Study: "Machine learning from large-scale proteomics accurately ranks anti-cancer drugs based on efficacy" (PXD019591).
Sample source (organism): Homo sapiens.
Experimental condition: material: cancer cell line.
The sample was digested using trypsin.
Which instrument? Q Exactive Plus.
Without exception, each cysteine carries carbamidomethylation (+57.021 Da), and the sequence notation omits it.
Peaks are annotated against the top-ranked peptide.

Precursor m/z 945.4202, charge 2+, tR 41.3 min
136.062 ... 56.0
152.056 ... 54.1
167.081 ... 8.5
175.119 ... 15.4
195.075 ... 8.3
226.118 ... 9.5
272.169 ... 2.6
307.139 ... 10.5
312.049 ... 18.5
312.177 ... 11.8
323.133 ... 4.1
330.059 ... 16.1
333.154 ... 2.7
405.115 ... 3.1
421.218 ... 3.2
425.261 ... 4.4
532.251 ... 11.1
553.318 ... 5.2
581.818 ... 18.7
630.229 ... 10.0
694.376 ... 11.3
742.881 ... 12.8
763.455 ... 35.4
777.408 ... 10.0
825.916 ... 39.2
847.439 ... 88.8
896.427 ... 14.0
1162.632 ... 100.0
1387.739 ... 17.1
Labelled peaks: 1162.632 = y10; 763.455 = y6; 581.818 = y10++; 1387.739 = y12; 175.119 = y1; 896.427 = precursor-H3PO4++; 312.177 = y2; 694.376 = y12++; 777.408 = y14-H3PO4++; 630.229 = b6-H3PO4; 226.118 = internal PQ; 553.318 = y4; 425.261 = y3; 405.115 = b4-H3PO4
Suggested sequence: AS(+79.97)PS(+79.97)PQPSSQPLQIHR, probability 99%
Precursor mass error: +1.3 ppm
Intensity explained: 44%
Bond coverage: 7 of 15
From protein: Echinoderm microtubule-associated protein-like 4 (EML4, Q9HC35)
Observed mass: 1888.826 Da
Order taken from the database: A1-S4, P5-Q6, P7-Q10, P11-L12